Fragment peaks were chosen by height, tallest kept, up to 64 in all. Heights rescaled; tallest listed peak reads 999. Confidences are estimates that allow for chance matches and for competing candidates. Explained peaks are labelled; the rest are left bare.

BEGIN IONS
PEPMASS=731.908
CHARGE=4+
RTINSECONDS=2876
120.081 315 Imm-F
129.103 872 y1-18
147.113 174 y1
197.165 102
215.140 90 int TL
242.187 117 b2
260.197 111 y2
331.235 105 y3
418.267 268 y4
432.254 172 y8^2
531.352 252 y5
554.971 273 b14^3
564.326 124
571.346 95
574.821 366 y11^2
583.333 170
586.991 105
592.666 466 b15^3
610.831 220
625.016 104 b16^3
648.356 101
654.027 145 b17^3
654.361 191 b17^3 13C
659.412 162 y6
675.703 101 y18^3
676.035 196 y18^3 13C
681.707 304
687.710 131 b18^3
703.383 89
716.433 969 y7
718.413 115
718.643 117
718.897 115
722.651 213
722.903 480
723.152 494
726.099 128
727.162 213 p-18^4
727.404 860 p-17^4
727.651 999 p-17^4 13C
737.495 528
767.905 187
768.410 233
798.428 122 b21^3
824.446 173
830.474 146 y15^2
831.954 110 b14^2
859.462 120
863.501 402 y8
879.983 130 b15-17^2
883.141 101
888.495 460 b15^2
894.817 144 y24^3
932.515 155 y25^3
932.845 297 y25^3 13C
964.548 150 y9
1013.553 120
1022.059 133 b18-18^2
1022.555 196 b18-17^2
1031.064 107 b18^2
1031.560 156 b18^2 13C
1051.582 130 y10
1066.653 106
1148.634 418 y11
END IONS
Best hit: KLETLSLNNNHLRELPSTFGQLSALK isolated at M+1 [fairly high]
PTMs: none; Elemental formula: C129H215N37O40; Calculated mass: 2922.5927 Da; Share of listed intensity explained: 71%; Protein match: Leucine-rich repeat-containing protein 57 (LRRC57, Q8N9N7); Precursor neutral mass: 2923.603 Da (M+1 peak); Stretches of unproven order: E3-N8, N9-H11, L12-E14

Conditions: Sampled organism(s): Homo sapiens. Proteolytic enzyme: trypsin. Precursors were fragmented using HCD.